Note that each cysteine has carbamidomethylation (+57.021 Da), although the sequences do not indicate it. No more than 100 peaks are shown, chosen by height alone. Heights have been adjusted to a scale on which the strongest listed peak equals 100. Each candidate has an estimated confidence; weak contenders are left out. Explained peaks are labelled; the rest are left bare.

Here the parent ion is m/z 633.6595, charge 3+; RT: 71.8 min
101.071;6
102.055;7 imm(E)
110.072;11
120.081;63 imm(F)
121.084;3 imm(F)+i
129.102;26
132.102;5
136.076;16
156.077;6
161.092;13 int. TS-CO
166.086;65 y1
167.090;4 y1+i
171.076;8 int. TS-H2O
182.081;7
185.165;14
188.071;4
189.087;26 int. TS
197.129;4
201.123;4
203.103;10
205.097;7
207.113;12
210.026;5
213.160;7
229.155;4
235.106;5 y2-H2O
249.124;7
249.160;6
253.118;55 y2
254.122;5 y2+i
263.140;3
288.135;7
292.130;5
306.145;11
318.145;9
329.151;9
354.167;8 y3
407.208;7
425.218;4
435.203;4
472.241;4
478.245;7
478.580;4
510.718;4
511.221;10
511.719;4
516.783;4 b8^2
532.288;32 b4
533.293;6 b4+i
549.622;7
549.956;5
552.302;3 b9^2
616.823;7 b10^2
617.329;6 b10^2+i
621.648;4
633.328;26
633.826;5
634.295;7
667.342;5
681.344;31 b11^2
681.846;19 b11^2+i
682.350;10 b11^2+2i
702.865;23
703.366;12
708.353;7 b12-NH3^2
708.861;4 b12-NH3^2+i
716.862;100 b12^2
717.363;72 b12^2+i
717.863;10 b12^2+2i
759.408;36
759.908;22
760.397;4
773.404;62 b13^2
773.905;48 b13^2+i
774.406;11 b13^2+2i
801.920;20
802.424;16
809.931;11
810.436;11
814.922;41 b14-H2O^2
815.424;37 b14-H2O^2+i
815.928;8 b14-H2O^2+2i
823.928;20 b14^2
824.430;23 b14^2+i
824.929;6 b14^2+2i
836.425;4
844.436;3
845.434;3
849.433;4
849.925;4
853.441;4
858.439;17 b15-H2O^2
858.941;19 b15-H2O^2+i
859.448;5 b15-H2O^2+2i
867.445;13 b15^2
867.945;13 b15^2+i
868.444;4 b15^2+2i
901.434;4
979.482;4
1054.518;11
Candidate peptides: {"IRFDKRSEAEEAITSF": "99%"}
Mods: none
Formula: C83H131N23O28
Calculated mass: 1897.9534 Da
Matched intensity: 64%
Bonds covered: 9 of 15
From protein: ELAV-like protein 1 (ELAVL1, Q15717)
Position in protein: 152-167
Organism: Homo sapiens
Residues the ladder does not order: I1-D4, K5-E8

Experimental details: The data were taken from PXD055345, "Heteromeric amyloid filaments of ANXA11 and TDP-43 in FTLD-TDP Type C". Organism of origin: Homo sapiens. Recorded for this sample: material: prefrontal cortex, sarkosyl-insoluble filament extract; clinical group: FTLD-TDP type C; extract: sarkosyl-insoluble, chymotrypsin digest; fraction: 3. The sample was digested using chymotrypsin. Acquired on Q Exactive Plus with HCD.